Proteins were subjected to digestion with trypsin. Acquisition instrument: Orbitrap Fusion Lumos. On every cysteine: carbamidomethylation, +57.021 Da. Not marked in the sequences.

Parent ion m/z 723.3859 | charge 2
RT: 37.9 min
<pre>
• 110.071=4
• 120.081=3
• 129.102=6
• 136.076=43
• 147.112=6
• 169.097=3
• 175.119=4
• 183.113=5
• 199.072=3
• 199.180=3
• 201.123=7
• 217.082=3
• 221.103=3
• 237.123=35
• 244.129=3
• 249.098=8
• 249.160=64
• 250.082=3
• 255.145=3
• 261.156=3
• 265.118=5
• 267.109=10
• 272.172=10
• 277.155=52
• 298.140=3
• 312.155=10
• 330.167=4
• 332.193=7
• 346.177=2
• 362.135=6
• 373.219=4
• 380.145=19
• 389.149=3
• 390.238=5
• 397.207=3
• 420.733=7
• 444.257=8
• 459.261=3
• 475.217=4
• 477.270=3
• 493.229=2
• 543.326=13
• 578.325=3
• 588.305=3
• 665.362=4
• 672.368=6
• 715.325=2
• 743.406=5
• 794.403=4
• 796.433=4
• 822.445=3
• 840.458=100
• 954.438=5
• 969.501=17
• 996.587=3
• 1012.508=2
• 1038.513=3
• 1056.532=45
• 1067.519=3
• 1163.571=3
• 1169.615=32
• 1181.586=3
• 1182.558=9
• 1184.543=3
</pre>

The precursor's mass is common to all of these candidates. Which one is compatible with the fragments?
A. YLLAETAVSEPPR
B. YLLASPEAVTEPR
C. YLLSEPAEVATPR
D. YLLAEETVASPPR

C fits best. b and y ions that find a matching peak: 6 for A, 7 for B, 15 for C and 6 for D.

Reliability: very high
Fragment ions:
840.458  y8
249.160  a2
277.155  b2
1056.532  y10
136.076  Y immonium
1169.615  y11
969.501  y9
543.326  y5
272.172  y2
312.155  internal LSE-H2O
444.257  y4
201.123  internal LS
420.733  y8^2+
672.368  y6
390.238  b3
183.113  internal LS-H2O
743.406  y7
175.119  y1
373.219  y3
330.167  internal LSE
298.140  internal EPA
217.082  internal SE
822.445  y8-H2O
397.207  internal PAEV
255.145  y2-NH3
588.305  b5-H2O
1038.513  y10-H2O
199.072  internal SE-H2O
169.097  internal PA
459.261  b4-H2O
477.270  b4
Looks chimeric with: TYDLCESFVANK, charge 2, m/z 723.83; its peaks: y1 147.112, y2 261.156, b2 265.118, y3 332.193, b3 380.145, b4 493.229, y6 665.362, y7 794.403, y8 954.438, y9 1067.519